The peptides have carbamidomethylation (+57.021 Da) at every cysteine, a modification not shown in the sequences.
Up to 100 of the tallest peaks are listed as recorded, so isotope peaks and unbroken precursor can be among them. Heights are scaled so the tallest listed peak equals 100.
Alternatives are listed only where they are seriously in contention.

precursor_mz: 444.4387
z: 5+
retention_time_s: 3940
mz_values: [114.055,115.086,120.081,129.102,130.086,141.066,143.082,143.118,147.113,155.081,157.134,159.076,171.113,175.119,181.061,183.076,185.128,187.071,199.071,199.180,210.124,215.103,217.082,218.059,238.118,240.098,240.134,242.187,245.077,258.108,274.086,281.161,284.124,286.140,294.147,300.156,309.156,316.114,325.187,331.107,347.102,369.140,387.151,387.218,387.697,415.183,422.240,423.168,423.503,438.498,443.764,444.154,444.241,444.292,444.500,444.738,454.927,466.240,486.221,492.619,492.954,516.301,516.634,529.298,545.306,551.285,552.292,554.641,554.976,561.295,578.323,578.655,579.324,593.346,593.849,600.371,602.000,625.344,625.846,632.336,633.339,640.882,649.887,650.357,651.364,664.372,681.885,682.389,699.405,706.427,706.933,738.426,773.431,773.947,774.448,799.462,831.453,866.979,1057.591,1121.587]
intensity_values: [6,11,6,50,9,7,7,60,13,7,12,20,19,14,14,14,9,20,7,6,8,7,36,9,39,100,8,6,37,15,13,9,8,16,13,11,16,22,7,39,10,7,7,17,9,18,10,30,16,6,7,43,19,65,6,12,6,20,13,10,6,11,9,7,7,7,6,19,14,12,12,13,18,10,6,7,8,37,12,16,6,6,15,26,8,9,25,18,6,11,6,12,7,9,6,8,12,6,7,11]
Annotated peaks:
- 147.113: y1 +K
- 294.147: y2 +M[Oxidation]
- 422.240: y3 +K
- 551.285: y4 +E
- 664.372: y5 +L
- 1121.587: y9
- 561.295: y9^2
- 625.344: y10^2 +K
- 681.885: y11^2 +L
- 454.927: y11^3
- 738.426: y12^2 +L
- 492.619: y12^3
- 773.947: y13^2 +A
- 516.301: y13^3
- 831.453: y14^2 +D
- 554.641: y14^3
- 866.979: y15^2 +A
- 578.323: y15^3
- 602.000: y16^3 +A
- 171.113: b2 +AV
- 286.140: b3 +D
- 415.183: b4 +E
- 486.221: b5 +A
- 129.102: y1-18
- 130.086: y1-17
- 600.371: y5-64
- 1057.591: y9-64
- 529.298: y9-64^2
- 593.346: y10-64^2
- 649.887: y11-64^2
- 706.427: y12-64^2
- 799.462: y14-64^2
- 143.118: a2
- 258.108: AAD internal
- 300.156: DAL internal
- 316.114: DEA internal
- 387.151: DEAA internal
- 492.954: y12^3 isotope
- 516.634: y13^3 isotope
- 554.976: y14^3 isotope
- 578.655: y15^3 isotope
- 593.849: y10-64^2 isotope
- 625.846: y10^2 isotope
- 682.389: y11^2 isotope
- 706.933: y12-64^2 isotope
- 774.448: y13^2 isotope
Ranking:
1. AVDEAADALLKAKEELEKM[Oxidation]K 99%
Modified residues: oxidation on M19 | Chemical formula: C95H164N24O34S | Calculated mass: 2217.1562 Da | Protein's organism: Homo sapiens

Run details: This sample is of Homo sapiens origin. Recorded for this sample: clinical group: histologically normal; time: adult; material: frontal cortex; extract: basic reversed-phase peptide fractionation; method: basic reversed-phase fractionation, LTQ Orbitrap Elite; fraction: 02. The proteins were cleaved with trypsin. These are HCD spectra.